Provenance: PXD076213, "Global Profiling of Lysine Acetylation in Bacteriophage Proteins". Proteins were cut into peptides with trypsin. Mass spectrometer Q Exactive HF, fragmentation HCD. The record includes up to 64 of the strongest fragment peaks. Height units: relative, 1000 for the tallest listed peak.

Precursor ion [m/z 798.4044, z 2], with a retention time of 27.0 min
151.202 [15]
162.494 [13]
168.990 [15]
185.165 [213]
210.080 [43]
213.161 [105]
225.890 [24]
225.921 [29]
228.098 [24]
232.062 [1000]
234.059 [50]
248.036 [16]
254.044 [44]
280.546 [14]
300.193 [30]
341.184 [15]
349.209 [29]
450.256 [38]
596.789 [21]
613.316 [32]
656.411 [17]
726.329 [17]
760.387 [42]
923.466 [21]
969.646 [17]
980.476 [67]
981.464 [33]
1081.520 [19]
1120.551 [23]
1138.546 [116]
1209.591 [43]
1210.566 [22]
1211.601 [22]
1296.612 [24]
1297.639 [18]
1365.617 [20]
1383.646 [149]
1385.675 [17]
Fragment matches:
185.165: a(2)
213.161: b(2)
300.193: b(3)
349.209: y(3)
450.256: y(4)
613.316: y(5)
760.387: y(6)
980.476: y(8)
1081.520: y(9)
1138.546: y(10)
1209.591: y(11)
1296.612: y(12)
1383.646: y(13)
ID: LVSSAGTGYFYTTTK (confidence 0.99)
PTMs: none
Chemical formula: C73H110N16O24
Matched intensity: 37%
Backbone bonds with an ion: 10 of 14
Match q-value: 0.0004
Measured neutral mass: 1594.794 Da